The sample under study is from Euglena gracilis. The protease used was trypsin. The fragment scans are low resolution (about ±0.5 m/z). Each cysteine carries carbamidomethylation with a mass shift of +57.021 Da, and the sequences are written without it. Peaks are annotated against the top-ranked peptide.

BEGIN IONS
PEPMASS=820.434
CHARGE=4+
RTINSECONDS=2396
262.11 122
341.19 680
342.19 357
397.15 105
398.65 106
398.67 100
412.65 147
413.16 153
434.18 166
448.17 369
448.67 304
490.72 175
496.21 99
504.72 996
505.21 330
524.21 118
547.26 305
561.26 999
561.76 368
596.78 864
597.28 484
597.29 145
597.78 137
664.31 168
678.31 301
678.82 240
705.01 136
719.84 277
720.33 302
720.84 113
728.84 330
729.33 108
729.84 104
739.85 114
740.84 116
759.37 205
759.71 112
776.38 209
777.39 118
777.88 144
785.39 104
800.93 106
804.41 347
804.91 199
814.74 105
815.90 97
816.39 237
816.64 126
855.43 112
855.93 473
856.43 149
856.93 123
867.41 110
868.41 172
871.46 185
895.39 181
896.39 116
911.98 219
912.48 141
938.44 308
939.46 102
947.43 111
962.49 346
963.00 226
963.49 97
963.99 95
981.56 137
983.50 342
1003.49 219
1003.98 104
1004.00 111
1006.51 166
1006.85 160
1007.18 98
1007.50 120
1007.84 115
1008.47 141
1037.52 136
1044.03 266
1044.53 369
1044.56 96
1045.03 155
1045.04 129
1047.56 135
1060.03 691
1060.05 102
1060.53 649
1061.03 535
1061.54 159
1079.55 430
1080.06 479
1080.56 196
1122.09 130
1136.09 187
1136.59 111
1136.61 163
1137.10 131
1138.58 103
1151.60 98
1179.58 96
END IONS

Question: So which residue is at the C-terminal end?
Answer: Lysine (K).

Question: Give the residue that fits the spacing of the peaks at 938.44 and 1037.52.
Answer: The residue matching the gap of 99.08 is valine (V), residue mass 99.07.

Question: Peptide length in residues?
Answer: It has 29 residues.

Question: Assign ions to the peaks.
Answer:
262.11 y2
524.21 y4
867.41 y7
938.44 y8
1037.52 y9
855.93 y15(2+)
911.98 y16(2+)
962.49 y17(2+)
1044.53 y18(2+)
1080.06 y19(2+)
720.33 y19(3+)
1136.09 y20(2+)
412.65 b7(2+)
895.39 b8
448.17 b8(2+)
1008.47 b9
504.72 b9(2+)
561.26 b10(2+)
596.78 b11(2+)
678.31 b12(2+)
728.84 b13(2+)
785.39 b14(2+)
896.39 b8 isotope
939.46 y8 isotope

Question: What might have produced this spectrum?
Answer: DGQTREHALLAYTLGVKQM[Oxidation]IVATNKFDDK
Confidence: almost certain, 99%
Other contenders: none

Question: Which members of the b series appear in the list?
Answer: b7, b8, b9, b10, b11, b12, b13 and b14.

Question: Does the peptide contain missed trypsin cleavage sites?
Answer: 3, located after R5, K17 and K25.

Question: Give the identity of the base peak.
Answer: m/z: 561.26 | Ion: b10(2+) | Description: the first 10 residues (DGQTREHALL), charge 2+

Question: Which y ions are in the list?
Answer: y2, y4, y7, y8, y9, y15, y16, y17, y18, y19 and y20.